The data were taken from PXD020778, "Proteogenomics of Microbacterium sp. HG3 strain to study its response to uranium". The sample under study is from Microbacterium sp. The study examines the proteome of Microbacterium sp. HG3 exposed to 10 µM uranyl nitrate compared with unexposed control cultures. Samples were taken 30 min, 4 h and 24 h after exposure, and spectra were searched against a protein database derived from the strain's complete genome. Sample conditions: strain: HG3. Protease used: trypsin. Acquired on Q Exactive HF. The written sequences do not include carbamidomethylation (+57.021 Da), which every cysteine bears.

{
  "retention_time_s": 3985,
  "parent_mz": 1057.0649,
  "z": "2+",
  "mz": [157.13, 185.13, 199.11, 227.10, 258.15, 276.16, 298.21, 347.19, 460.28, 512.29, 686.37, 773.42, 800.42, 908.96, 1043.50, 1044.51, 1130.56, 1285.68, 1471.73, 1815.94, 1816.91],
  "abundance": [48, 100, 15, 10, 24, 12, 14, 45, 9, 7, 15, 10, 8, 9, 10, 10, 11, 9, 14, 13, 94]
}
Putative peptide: ALIPTFGEKLNENPELAEK
Match confidence: high
Next best: n/a
Modifications: none; Elemental formula: C95H153N23O31; Error: +2.3 ppm; Matched intensity: 66%; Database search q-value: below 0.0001; Stretches of unproven order: A1-L2, P4-L10, N11-E12, P14-E15, E18-K19
Assigned peaks: a(2) 157.13, b(2) 185.13, internal PT 199.11, internal PE 227.10, y(2)-H2O 258.15, y(2) 276.16, b(3) 298.21, y(3) 347.19, y(4) 460.28, y(6) 686.37, y(7) 800.42, y(9) 1043.50, y(9) iso1 1044.51